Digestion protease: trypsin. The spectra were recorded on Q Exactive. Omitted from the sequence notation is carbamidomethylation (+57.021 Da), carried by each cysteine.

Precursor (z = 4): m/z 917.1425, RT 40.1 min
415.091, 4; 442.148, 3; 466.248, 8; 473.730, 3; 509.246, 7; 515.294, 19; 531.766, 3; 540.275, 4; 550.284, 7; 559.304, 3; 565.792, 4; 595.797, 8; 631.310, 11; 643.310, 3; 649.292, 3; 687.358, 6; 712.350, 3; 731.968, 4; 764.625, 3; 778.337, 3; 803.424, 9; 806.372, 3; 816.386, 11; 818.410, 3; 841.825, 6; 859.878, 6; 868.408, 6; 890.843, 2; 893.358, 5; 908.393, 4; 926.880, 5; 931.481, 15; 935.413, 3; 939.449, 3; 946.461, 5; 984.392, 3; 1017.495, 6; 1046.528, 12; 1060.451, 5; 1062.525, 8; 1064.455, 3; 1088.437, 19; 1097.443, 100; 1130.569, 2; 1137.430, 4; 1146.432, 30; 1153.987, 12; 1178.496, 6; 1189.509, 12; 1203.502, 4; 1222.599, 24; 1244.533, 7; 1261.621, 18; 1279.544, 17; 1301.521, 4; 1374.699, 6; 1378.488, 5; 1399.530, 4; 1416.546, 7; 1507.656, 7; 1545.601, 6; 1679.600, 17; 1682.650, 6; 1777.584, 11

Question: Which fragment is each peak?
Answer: y4 = 515.294, y7 +GED = 816.386, y9 +ED = 1060.451, y20 2+ = 1146.432, y20 3+ = 764.625, b5 = 550.284, b8 +PGV = 803.424, b9 +Q = 931.481, b9 2+ = 466.248, b10 +M = 1062.525, b10 2+ = 531.766, b11 2+ +Q = 595.797, b12 +A = 1261.621, b12 2+ = 631.310, b13 +I = 1374.699, y12-H3PO4 = 1301.521, y13-H3PO4 = 1416.546, y14-H3PO4 = 1545.601, y15-H3PO4 = 1682.650, y15-H3PO4 2+ = 841.825, y17-H3PO4 2+ = 926.880, y18-H3PO4 2+ = 984.392, y20-H3PO4 2+ = 1097.443, y20-H2O 2+ = 1137.430, y21-H3PO4 2+ = 1153.987, y22-H3PO4 2+ = 1189.509, int(PEDAVH) = 649.292

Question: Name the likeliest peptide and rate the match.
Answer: MLPHAPGVQMQAIPEDAVHEDS(ph)GDEDGEDPDKR (confidence 99%)

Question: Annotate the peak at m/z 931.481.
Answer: The signal at m/z 931.481 is annotated b9: the first 9 residues (MLPHAPGVQ), charge 1+.

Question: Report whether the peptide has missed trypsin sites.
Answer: Yes: after K32 (1 in all).

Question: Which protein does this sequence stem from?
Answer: Histone deacetylase 2 (HDAC2, Q92769), residues 373 to 405.